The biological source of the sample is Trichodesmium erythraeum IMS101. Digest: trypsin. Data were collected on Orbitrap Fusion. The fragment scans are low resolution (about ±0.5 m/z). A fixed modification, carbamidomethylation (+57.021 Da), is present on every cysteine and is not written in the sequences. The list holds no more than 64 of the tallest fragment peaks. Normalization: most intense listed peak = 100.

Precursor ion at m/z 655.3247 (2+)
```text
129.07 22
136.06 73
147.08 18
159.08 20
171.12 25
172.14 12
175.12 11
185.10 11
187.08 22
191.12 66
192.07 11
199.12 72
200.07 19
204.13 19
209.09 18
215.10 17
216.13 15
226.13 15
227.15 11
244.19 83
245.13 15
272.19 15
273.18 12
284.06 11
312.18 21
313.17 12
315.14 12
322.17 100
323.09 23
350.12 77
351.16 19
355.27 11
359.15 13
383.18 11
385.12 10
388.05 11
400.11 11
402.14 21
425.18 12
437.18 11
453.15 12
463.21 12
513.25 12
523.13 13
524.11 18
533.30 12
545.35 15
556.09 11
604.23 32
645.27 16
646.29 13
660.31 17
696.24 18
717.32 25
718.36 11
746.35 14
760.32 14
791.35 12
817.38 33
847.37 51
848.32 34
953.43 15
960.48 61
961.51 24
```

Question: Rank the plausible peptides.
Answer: YWLTTSQADPK, probability 99%

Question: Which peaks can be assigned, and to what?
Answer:
ion	m/z
a2	322.17
y2	244.19
b2	350.12
y9	960.48
y8	847.37
y8 M+1	848.32
y9 M+1	961.51
y1-H2O	129.07
Imm-W	159.08
b2 M+1	351.16
y1	147.08
y6	645.27
y2-H2O	226.13
y7	746.35
y3	359.15
b3	463.21

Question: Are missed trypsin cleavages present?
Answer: No missed sites.

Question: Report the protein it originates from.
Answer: Putative flavin-binding monooxygenase (Tery_3824, Q10Y06), residues 478 to 488.

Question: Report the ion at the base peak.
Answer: Ion a2 is the peak at m/z 322.17: the first 2 residues (YW), charge 1+, minus CO.

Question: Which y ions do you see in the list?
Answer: y1, y2, y3, y6, y7, y8 and y9.